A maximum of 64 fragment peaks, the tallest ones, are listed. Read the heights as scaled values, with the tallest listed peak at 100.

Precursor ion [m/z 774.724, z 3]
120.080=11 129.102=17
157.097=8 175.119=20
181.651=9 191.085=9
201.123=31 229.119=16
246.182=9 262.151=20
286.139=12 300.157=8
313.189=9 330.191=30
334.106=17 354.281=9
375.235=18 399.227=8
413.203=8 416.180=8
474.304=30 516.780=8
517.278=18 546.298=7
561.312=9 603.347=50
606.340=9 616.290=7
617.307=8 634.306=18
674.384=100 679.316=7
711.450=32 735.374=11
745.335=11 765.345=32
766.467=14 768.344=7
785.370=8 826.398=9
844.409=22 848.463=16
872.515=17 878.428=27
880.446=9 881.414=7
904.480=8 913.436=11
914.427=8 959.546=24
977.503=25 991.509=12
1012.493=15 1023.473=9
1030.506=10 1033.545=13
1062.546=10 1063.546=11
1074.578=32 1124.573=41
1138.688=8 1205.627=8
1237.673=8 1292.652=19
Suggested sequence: DLTTGEQVSVSMDSVVAEVISR
Certainty: 0.99
Could also be: none
Mods: none
Molecular formula: C96H164N26O38S
Calculated mass: 2321.1421 Da
Explained intensity: 49%
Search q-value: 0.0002
Protein match: Histidine--tRNA ligase (hisS, P9WFV5)
Location: 399-420
Taxon: Mycobacterium tuberculosis
Order taken from the database: D1-L2, T3-Q7, S9-V10
Peak labels: 175.119 y1, 201.123 a2, 229.119 b2, 262.151 y2, 300.157 internal VAE, 334.106 internal SMD, 375.235 y3, 399.227 internal VVAE, 413.203 b4-H2O, 416.180 internal TGEQ, 474.304 y4, 603.347 y5, 674.384 y6, 745.335 b7, 826.398 b8-H2O, 844.409 b8, 872.515 y8, 913.436 b9-H2O, 959.546 y9, 1012.493 b10-H2O, 1030.506 b10, 1074.578 y10, 1205.627 y11, 1292.652 y12

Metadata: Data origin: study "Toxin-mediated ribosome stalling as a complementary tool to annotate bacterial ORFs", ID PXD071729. The sample was prepared from Mycobacterium tuberculosis H37Rv. Digestion of the proteins employed trypsin. Spectrometer: Orbitrap Eclipse.